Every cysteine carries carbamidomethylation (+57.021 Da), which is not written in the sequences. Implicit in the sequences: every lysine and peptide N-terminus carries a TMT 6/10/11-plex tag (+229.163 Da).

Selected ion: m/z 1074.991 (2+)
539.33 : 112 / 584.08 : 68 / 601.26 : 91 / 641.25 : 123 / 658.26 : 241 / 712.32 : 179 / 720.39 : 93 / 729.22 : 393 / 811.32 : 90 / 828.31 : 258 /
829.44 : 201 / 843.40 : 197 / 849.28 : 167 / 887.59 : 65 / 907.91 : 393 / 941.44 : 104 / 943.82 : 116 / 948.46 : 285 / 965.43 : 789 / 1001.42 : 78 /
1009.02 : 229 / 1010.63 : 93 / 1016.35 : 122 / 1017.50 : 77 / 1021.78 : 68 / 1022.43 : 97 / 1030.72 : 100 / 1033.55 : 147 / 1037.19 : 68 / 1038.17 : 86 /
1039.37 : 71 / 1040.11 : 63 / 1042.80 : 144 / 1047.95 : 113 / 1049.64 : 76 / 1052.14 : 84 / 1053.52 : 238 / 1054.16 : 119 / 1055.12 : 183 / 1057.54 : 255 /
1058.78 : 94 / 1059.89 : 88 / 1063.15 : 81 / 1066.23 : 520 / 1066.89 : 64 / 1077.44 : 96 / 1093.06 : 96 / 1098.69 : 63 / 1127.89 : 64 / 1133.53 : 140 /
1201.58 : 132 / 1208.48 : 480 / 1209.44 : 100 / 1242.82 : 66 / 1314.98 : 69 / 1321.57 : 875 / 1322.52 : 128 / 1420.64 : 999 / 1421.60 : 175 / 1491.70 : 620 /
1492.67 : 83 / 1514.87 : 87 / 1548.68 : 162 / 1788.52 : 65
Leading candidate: MTEEEVEMLVAGHEDSN (0.99)
Modifications: only the fixed ones; Chemical formula: C85[13C]4H142N21[15N]O35S2; Backbone bonds with an ion: 13 of 16; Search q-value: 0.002; Protein match: Myosin light polypeptide 6 (MYL6, P60660); Species: Homo sapiens; Specificity: one end was not made by the enzyme
Marked peaks: 584.08 y5-NH3, 601.26 y5 or y11++, 641.25 y6-NH3, 658.26 y6, 720.39 b4, 729.22 y7, 811.32 y8-NH3, 828.31 y8, 843.40 b13++, 849.28 b5, 907.91 b14++, 941.44 y9, 948.46 b6, 965.43 b15++, 1009.02 b16++, 1049.64 a7, 1066.23 prec-H2O++, 1066.89 prec-NH3++, 1077.44 b7, 1201.58 y11, 1208.48 b8, 1209.44 b8 isotope, 1321.57 b9, 1322.52 b9 isotope, 1420.64 b10, 1421.60 b10 isotope, 1491.70 b11, 1492.67 b11 isotope, 1548.68 b12

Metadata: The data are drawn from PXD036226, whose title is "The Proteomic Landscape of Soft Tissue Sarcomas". This one is from Homo sapiens. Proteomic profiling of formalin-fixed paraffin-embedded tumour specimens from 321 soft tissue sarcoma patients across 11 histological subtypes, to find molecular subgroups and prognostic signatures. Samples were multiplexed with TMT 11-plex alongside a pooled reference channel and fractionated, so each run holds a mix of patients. Experimental condition: material: formalin-fixed paraffin-embedded tumour tissue; clinical group: soft tissue sarcoma; mixed: 10 sarcoma patient samples plus pooled reference; fraction: high-pH fraction 05. Protein digestion was performed with trypsin. Acquired on Orbitrap Fusion Lumos with CID. Fragment tolerance: 0.5 m/z.